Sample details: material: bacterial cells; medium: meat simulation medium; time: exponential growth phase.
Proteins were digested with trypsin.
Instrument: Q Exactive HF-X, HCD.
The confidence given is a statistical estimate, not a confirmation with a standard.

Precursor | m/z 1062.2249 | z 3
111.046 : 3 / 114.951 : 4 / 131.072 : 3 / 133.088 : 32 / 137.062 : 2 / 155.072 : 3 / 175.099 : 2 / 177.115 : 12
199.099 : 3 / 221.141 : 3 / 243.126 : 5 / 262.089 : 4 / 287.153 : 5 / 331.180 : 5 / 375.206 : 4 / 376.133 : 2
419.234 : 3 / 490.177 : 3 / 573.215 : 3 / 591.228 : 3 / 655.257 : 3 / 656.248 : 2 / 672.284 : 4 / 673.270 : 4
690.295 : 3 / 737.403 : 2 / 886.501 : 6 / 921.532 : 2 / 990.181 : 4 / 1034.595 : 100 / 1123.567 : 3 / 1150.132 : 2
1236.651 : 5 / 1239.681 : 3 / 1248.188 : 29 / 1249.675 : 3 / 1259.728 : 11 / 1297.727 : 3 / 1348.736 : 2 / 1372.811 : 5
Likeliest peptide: M(+15.99)NNNTVPVYNLNDGHILPQIALGTYQIR (0.90)
Mods: oxidation on M1 | Calculated mass: 3183.6135 Da | Intensity explained: 29% | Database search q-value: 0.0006 | Protein's organism: Leuconostoc gasicomitatum | Precursor neutral mass: 3183.653 Da | Residues the ladder does not order: M1-N2, P7-V8, Y9-I16, P18-I20, A21-L22, G23-R28
Peak identities:
ion	m/z
b2	262.089
b3	376.133
b4	490.177
b5-H2O	573.215
b5	591.228
b6-H2O	672.284
b6-NH3	673.270
b6	690.295
y6	737.403
y8	921.532
b20-H2O++	1123.567
y20++	1150.132
y22-NH3++	1239.681
y22++	1248.188
y11	1259.728
y23++	1297.727
y12	1372.811